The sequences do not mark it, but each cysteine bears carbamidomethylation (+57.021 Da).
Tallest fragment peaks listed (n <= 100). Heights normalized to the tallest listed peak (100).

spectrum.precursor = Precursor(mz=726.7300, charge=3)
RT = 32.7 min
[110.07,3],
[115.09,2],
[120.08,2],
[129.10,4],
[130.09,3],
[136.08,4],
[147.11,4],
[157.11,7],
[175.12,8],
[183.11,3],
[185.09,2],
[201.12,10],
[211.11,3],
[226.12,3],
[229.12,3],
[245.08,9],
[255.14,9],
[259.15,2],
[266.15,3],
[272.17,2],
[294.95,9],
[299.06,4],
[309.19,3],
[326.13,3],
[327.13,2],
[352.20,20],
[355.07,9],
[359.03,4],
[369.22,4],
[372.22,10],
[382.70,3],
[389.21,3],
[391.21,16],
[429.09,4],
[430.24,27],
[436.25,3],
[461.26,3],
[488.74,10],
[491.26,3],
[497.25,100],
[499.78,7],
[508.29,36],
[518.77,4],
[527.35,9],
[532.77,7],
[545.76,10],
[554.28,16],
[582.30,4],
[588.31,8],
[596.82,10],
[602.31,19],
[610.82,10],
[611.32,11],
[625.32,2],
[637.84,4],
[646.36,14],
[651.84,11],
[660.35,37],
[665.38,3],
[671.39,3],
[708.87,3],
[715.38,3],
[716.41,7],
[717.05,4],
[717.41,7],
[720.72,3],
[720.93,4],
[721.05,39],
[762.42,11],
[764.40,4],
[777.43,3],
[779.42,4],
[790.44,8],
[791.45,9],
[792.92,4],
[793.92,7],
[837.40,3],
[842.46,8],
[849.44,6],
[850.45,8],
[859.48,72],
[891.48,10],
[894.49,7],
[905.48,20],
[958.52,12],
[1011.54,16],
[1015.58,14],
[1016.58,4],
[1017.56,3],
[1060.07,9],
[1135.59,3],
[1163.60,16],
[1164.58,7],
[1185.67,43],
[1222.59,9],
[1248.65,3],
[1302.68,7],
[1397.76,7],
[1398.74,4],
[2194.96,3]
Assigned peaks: y1 (175.12) | y2 (272.17) | y3 (369.22) | y7 (762.42) | y8 (859.48) | y8++ (430.24) | y11 (1185.67) | y13 (1397.76) | y14++ (777.43) | y16++ (894.49) | y18++ (1011.54) | b3 (391.21) | b5 (625.32) | b8++ (497.25) | b9++ (554.28) | b10++ (610.82) | b11++ (660.35) | b12++ (708.87) | b14++ (792.92) | b16++ (905.48) | y1-H2O (157.11) | y2-NH3 (255.14) | y3-NH3 (352.20) | y8-NH3 (842.46) | b6-NH3 (764.40) | b6-NH3++ (382.70) | b8-NH3++ (488.74) | b9-NH3++ (545.76) | b11-NH3 (1302.68) | b11-NH3++ (651.84) | b12-H2O (1398.74) | parent-H2O+++ (720.72) | parent-NH3+++ (721.05) | int(SP) (185.09) | int(PQ) (226.12) | int(PPA) (266.15) | int(PPAPQ) (491.26) | immonium H (110.07) | immonium F (120.08) | b10++ 13C (611.32)
Peptide: RFSPHRPDNLVPPAPQPPR
How sure: very strong
Molecular formula: C98H152N32O25
Theoretical neutral mass: 2177.1606 Da
Precursor error: +3.5 ppm
Share of listed intensity explained: 59%
Protein: Thrombospondin type-1 domain-containing protein 4 (THSD4, Q6ZMP0)
Species: Homo sapiens
Precursor neutral mass: 2177.168 Da
Order taken from the database: F2-S3, P4-H5, P7-D8, P13-A14, P15-Q16

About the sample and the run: Material from Homo sapiens was analysed. Frag. method: HCD.